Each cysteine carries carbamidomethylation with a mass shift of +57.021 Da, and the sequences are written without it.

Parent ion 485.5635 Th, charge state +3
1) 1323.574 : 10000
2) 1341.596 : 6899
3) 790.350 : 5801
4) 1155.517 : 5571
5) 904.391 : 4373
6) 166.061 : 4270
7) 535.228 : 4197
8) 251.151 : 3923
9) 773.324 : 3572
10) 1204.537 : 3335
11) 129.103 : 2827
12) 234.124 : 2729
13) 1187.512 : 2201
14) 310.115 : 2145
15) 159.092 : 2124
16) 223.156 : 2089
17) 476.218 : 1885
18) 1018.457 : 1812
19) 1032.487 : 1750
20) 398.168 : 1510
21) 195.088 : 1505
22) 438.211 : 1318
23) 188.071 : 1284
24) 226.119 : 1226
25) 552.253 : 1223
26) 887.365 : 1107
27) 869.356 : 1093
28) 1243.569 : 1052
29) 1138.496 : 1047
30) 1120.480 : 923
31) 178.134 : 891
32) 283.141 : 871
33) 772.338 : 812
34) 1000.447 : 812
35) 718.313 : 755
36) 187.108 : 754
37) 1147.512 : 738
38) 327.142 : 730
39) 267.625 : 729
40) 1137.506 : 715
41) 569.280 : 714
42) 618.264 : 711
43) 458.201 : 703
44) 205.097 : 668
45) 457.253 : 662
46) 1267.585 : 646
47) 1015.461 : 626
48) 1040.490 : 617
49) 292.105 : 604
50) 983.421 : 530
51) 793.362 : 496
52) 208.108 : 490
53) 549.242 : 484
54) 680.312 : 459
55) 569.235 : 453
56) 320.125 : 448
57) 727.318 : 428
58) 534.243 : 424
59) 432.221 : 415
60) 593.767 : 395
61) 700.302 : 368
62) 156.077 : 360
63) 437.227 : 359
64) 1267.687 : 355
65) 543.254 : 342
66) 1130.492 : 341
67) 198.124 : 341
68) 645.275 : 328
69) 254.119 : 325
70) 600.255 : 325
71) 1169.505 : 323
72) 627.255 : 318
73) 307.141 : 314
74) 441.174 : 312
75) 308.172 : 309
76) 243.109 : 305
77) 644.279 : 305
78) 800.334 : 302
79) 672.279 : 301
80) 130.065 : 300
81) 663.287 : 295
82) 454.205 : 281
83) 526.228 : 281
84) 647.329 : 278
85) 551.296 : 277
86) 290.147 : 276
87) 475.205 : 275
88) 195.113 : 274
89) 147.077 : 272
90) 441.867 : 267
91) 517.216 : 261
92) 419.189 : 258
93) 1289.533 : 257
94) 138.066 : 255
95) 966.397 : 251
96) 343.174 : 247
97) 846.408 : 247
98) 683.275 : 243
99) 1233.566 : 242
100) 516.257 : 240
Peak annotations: 205.097 y1 +W, 320.125 y2 +D, 790.350 y6, 904.391 y7 +N, 1032.487 y8 +K, 1147.512 y9 +D, 1204.537 y10 +G, 1341.596 y11 +H, 251.151 b2 +IH, 308.172 b3 +G, 551.296 b5 +DK, 644.279 y5-H2O, 772.338 y6-H2O, 773.324 y6-NH3, 887.365 y7-NH3, 1015.461 y8-NH3, 1130.492 y9-NH3, 1187.512 y10-NH3, 593.767 y10-H2O++, 1323.574 y11-H2O, 647.329 b6-H2O, 1233.566 b11-NH3, 223.156 a2, 195.088 int(HG), 243.109 int(NQ), 310.115 int(HGD), 343.174 int(GER), 438.211 int(HGDK), 458.201 int(GERD), 159.092 immonium W
Peptide: IHGDKNQGERDW (confidence 99%)
Modifications: none | Intensity explained: 51% | Cleavages seen: 8 of 11 | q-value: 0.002 | Protein match: RNA helicase (ddx-17, Q9XUW5) | Taxon: Caenorhabditis elegans | Neutral mass: 1453.669 Da

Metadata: Origin (species): Caenorhabditis elegans. The sample: strain: syp-4::ha(ie29); gfp::cosa-1(meIs8); genotype: HA-tagged SYP-4, GFP-tagged COSA-1; material: meiotic nuclei from germline; time: young adult (48 hours after L1); medium: peptone-enriched nematode growth medium with E. coli OP50; treatment: bait: anti-HA antibody (SYP-4::HA); extract: anti-HA immunoprecipitation, in-gel digestion. Proteins were proteolysed with chymotrypsin.